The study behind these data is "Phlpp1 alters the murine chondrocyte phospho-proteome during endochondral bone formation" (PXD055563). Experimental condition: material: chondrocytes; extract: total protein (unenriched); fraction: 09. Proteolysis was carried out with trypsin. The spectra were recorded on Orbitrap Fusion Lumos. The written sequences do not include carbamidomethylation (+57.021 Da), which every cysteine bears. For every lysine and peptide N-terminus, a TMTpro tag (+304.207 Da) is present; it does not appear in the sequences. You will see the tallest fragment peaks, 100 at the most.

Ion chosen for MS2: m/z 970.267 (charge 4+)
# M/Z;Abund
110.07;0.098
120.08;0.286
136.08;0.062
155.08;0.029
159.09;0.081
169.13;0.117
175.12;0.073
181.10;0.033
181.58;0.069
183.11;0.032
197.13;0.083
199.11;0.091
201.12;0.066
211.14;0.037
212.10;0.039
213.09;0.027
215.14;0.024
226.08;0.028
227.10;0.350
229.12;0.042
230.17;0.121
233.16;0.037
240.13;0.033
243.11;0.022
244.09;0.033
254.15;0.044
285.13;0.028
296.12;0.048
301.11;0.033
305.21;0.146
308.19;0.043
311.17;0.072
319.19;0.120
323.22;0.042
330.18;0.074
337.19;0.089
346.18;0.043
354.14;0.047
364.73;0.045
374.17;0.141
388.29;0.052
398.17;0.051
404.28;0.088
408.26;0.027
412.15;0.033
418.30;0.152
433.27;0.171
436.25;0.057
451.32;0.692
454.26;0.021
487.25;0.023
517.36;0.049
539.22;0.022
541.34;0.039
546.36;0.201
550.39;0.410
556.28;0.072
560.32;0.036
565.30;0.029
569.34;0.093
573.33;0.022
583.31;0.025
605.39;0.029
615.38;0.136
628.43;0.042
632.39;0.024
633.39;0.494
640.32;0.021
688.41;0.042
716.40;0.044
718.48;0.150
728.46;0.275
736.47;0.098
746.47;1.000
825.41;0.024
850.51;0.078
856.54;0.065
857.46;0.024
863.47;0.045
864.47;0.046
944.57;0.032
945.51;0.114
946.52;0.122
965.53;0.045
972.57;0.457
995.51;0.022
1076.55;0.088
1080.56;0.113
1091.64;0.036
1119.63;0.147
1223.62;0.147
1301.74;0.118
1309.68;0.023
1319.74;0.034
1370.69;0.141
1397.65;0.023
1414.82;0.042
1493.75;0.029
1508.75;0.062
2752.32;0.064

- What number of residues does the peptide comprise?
  29 residues.

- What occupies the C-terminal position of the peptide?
  Lysine, written K.

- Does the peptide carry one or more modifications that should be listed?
  None to report.

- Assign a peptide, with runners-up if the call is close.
  QLSLPEFISLPVGTVENQQGQDIDDNWVK
How sure: near certain, 99%

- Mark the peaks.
  746.47 is b4; 451.32 is y1; 633.39 is b3; 972.57 is b6; 550.39 is y2; 227.10 is internal-PE; 120.08 is F immonium; 728.46 is b4-H2O; 546.36 is b2; 433.27 is b1; 718.48 is a4; 1119.63 is b7; 1223.62 is y19++; 305.21 is intact tag; 374.17 is internal-PEF; 615.38 is b3-H2O; 1301.74 is b9-H2O; 169.13 is internal-PV-CO; 1080.56 is y6; 736.47 is y3; 199.11 is internal-PE-CO; 197.13 is internal-PV; 159.09 is W immonium; 850.51 is y4; 201.12 is internal-LS; 965.53 is y5; 254.15 is internal-PVG; 1414.82 is b10-H2O; 229.12 is internal-VE; 211.14 is internal-LP; 1091.64 is a7; 1319.74 is b9; 301.11 is internal-GQD; 244.09 is internal-EN; 944.57 is a6; 183.11 is internal-LS-H2O; 605.39 is a3; 1493.75 is y10; 226.08 is internal-EN-H2O; 583.31 is internal-PVGTVE; 487.25 is internal-LPEF; 243.11 is internal-NQ; 454.26 is internal-PVGTV